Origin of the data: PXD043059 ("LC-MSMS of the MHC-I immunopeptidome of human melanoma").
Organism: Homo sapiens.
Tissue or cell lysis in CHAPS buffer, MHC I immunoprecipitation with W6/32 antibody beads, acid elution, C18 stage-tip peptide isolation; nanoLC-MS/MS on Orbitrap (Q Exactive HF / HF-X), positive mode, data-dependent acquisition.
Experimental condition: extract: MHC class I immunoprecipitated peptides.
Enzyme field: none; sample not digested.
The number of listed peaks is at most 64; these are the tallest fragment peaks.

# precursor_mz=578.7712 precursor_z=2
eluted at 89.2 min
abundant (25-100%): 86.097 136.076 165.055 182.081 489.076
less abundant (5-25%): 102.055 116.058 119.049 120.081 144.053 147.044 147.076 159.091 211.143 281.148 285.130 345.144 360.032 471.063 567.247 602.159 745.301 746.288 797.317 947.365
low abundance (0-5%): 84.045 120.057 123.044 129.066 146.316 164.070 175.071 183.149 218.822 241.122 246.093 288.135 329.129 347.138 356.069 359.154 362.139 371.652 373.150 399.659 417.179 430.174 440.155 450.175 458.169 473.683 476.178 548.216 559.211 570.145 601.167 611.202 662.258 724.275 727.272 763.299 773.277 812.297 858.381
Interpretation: WTEMNTIVY
Conf.: confident, 99%
Mods: none; Theoretical neutral mass: 1155.5270 Da; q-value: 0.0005; Source protein: Chromodomain-helicase-DNA-binding protein 8 (CHD8, Q9HCK8); Residues: 881-889; Residues the ladder does not order: W1-T2
Explained peaks: imm(Y) (136.076); y1 (182.081); imm(L/I) (86.097); y2 (281.148); b6-H2O (745.301); b6-NH3 (746.288); imm(W) (159.091); imm(E) (102.055); imm(E-H2O) (84.045); b6 (763.299); y1-H2O (164.070); b7-H2O (858.381); b4 (548.216); int(MNT-H2O) (329.129); b3 (417.179); b5 (662.258); b2 (288.135); int(TEMN) (476.178); int(MNT) (347.138); int(TEM) (362.139); int(MN) (246.093)